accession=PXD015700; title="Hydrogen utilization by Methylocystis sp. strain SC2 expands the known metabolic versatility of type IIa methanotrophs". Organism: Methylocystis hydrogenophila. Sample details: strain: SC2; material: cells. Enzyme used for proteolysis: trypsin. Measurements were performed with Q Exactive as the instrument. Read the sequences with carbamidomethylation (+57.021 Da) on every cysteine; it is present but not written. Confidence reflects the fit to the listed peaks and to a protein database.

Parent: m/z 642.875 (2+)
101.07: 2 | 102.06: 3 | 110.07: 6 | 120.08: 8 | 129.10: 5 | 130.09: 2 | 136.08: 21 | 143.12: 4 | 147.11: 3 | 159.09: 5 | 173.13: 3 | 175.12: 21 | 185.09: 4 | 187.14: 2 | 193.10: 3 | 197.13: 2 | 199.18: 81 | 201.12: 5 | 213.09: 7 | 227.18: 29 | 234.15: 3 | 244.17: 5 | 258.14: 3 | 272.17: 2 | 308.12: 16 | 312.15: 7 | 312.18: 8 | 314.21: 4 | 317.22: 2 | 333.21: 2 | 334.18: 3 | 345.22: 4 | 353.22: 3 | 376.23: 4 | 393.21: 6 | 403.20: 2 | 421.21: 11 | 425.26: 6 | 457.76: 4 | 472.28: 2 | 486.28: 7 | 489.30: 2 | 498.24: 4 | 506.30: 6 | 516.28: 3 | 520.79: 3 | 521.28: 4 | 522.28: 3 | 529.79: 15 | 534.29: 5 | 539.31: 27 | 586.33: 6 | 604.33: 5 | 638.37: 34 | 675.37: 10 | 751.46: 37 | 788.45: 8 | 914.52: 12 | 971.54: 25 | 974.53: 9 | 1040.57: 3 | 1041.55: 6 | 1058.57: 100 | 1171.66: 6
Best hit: LLSGYLVNLHR
Posterior probability: 99%
Modified residues: none; Share of listed intensity explained: 81%; Cleavages seen: 10 of 10; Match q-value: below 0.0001; Precursor neutral mass: 1283.735 Da; Residues the ladder does not order: none
Matched peaks: imm(H) 110.07, imm(Y) 136.08, internal LS-CO 173.13, y1 175.12, a2 199.18, internal LS 201.12, b2 227.18, internal LSG 258.14, internal SGY 308.12, y2 312.18, b3 314.21, internal GYL 334.18, b4-H2O 353.22, y6^2 376.23, internal LSGY 421.21, y3 425.26, y7^2 457.76, y8^2 486.28, a5 506.30, b5-H2O 516.28, y9-H2O^2 520.79, y9-H2O^2 iso1 521.28, y4-NH3 522.28, y9^2 529.79, b5 534.29, y4 539.31, y10^2 586.33, y5 638.37, y6 751.46, y7 914.52, y8 971.54, y9-H2O 1040.57, y9-NH3 1041.55, y9 1058.57, y10 1171.66
Likely also present: DPVWIADGVVSK/2 at m/z 643.34, with y1 147.11, b2 213.09, y2 234.15, b3 312.15, y3 333.21, b4 498.24, y6 604.33, y7 675.37, y8 788.45, y9 974.53